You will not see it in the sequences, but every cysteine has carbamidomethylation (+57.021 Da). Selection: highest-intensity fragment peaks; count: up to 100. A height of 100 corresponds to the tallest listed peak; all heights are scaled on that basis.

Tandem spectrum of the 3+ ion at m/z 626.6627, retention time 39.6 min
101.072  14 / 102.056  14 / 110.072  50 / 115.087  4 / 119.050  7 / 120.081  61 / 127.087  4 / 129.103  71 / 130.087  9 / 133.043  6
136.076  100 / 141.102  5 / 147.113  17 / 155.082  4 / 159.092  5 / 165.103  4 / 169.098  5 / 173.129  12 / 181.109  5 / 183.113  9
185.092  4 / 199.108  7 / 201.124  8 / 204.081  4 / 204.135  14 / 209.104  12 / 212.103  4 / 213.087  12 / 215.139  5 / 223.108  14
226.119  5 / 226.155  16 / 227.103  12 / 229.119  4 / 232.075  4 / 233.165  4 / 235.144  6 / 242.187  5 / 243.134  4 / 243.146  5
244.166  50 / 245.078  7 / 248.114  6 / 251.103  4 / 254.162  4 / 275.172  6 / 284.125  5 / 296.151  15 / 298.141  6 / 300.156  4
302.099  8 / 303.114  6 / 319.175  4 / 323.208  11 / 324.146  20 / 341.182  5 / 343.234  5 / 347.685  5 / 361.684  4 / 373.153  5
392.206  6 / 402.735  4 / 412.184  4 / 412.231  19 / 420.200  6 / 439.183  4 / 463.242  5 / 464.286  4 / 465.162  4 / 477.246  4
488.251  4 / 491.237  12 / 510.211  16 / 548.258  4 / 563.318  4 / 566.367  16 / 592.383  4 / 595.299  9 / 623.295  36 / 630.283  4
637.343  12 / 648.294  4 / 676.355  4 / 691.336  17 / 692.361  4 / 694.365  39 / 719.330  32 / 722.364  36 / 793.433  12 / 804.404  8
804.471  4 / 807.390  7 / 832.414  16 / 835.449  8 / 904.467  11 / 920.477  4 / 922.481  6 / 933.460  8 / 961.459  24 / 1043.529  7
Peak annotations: 101.07 (imm(Q)), 110.07 (imm(H)), 129.10 (y1-H2O), 130.09 (y1-NH3), 136.08 (imm(Y)), 147.11 (y1), 159.09 (imm(W)), 204.14 (y2), 275.17 (y3), 296.15 (a2), 300.16 (internal-ADL), 319.18 (y6 2+), 324.15 (b2), 347.69 (y7 2+), 361.68 (b6 2+), 373.15 (internal-WAD), 412.23 (y4), 420.20 (internal-GPQH), 491.24 (internal-PQHAG), 510.21 (b4), 595.30 (a5), 623.30 (b5), 637.34 (y6), 694.37 (y7), 722.36 (b6), 793.43 (y8), 835.45 (b7), 904.47 (b8-H2O), 922.48 (b8), 1043.53 (y10)
Ranked matches:
* HWADLVLSYVGPQHAGK, high, 99%
Calculated monoisotopic mass: 1876.9584 Da
Precursor error: +4.2 ppm
Share of listed intensity explained: 49%
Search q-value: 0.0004
Protein match: Alpha-1-B glycoprotein (A1BG, F6VJR6)
Precursor neutral mass: 1876.966 Da
Residues the ladder does not order: H1-W2, A3-D4, P12-Q13

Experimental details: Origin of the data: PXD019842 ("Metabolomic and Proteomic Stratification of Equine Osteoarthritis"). Taxonomy: Equus caballus. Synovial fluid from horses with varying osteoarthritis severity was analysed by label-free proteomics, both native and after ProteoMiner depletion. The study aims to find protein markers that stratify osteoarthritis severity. Experimental condition: material: synovial fluid; extract: native (no depletion). Enzyme: trypsin. Spectrometer: Q Exactive.